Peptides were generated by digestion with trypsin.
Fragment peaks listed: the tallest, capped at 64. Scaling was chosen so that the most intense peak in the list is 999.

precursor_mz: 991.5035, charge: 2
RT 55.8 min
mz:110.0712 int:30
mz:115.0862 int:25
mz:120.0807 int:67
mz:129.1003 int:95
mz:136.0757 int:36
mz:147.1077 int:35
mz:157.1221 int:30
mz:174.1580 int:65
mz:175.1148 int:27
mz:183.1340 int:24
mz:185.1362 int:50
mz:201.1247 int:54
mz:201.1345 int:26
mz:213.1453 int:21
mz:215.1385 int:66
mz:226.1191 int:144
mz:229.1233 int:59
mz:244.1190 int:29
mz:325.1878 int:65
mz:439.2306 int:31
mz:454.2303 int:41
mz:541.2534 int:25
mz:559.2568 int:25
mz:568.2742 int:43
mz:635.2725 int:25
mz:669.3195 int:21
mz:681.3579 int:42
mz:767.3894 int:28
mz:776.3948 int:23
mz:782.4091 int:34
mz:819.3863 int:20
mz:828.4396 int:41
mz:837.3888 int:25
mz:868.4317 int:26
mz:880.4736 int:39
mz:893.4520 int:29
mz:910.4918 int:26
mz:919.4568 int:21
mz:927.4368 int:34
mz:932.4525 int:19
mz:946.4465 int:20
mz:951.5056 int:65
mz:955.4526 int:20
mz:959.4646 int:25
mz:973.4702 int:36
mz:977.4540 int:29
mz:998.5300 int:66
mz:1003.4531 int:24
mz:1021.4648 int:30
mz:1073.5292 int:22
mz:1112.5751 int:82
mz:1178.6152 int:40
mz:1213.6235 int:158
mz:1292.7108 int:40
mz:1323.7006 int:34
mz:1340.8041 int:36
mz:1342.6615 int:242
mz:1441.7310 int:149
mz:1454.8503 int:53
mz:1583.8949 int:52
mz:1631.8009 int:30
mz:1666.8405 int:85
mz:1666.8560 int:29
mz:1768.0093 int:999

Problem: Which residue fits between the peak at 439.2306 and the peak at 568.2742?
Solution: Between the peaks lies a gap of 129.0436, matching glutamate (E), for which the residue mass is 129.0426.

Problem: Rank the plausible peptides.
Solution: DLSPQVETNIGFIETYR [90%]

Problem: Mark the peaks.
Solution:
1342.6615  y(11)
1213.6235  y(10)
1441.7310  y(12)
1666.8405  y(14)
1112.5751  y(9)
120.0807  immonium F
998.5300  y(8)
325.1878  int. PQV
201.1247  a(2)
568.2742  y(4)
681.3579  y(5)
454.2303  int. PQVE
136.0757  immonium Y
439.2306  y(3)
868.4317  y(7)-NH3
776.3948  y(13)-H2O++
669.3195  int. PQVETN

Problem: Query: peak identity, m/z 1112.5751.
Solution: The m/z 1112.5751 peak is y(9), meaning the last 9 residues (NIGFIETYR), charge 1+.

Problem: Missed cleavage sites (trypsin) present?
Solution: It has none.

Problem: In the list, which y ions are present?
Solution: y3, y4, y5, y8, y9, y10, y11, y12 and y14.

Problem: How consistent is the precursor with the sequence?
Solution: The calculated m/z equals 991.4969; accordingly, the error equals +6.6 ppm.